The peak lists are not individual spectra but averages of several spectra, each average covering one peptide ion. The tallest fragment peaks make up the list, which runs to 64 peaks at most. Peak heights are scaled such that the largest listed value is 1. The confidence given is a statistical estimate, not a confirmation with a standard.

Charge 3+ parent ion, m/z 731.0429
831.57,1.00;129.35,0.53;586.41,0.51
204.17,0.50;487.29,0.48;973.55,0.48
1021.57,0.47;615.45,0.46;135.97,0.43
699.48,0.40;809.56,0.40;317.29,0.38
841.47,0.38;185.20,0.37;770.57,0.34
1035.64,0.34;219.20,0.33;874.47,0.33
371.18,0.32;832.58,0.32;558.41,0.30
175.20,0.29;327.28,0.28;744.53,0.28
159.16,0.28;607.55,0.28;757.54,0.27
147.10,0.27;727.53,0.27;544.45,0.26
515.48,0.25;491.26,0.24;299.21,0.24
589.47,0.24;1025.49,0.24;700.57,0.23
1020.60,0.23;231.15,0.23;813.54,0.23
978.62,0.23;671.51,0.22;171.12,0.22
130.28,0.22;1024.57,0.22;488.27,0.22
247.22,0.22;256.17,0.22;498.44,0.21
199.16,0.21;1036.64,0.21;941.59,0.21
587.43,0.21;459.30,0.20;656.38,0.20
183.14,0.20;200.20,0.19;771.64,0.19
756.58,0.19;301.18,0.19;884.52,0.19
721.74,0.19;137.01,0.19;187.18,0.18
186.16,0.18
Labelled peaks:
- imm Y, 135.97
- y1, 147.10
- a2 or y3++, 159.16
- b2, 187.18
- y2, 204.17
- y3, 317.29
- a4, 459.30
- b4, 487.29
- y5, 544.45
- a5, 558.41
- b5, 586.41
- b5 isotope, 587.43
- b12++, 607.55
- y6, 615.45
- a6, 671.51
- b6, 699.48
- b6 isotope, 700.57
- y7-NH3, 727.53
- y7, 744.53
- b7, 770.57
- b7 isotope, 771.64
- y8-H2O, 813.54
- y8, 831.57
- y8 isotope, 832.58
- b8, 884.52
- b9, 941.59
- y9, 978.62
- b10-H2O, 1024.57
- y10, 1035.64
- y10 isotope, 1036.64
Proposed peptides:
- VSYHVLANGTNGFSEANLLGK: very strong, 99%
Chemical formula: C97H151N27O31; Intensity explained: 51%; Bond coverage: 16 of 20

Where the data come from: Species: Zea mays. Method used for fragmentation: HCD. Fragment masses are of low resolution, good to about 0.5 m/z.